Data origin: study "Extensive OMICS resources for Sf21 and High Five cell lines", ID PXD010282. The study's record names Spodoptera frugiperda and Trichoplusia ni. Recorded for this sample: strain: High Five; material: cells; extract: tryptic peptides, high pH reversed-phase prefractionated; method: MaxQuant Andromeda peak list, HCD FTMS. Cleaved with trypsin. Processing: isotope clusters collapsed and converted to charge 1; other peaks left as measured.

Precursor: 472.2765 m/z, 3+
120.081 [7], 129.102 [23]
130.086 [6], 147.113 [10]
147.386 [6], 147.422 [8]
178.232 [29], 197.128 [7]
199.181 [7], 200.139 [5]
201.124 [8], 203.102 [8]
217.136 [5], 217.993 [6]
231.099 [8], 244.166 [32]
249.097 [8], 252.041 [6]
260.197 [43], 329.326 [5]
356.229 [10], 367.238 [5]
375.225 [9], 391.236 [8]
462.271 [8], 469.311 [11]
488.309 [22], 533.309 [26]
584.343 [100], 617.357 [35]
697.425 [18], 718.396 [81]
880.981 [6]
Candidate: KNILDITELDIK - very high, 99%
Calculated mass: 1413.8079 Da; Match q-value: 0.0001; Protein match: Protein-associating with the carboxyl-terminal domain of ezrin (LOC113492504, A0A7E5VBW5); Protein's organism: Trichoplusia ni; Residues the ladder does not order: K1-I3
Annotated peaks: y1 = 147.113 | y2 = 260.197 | y3 = 375.225 | y4 = 488.309 | y5 = 617.357 | y6 = 718.396 | b3 = 356.229 | b4 = 469.311 | b5 = 584.343 | b6 = 697.425 | y1-H2O = 129.102 | y1-NH3 = 130.086 | internal TE-CO = 203.102 | internal TE = 231.099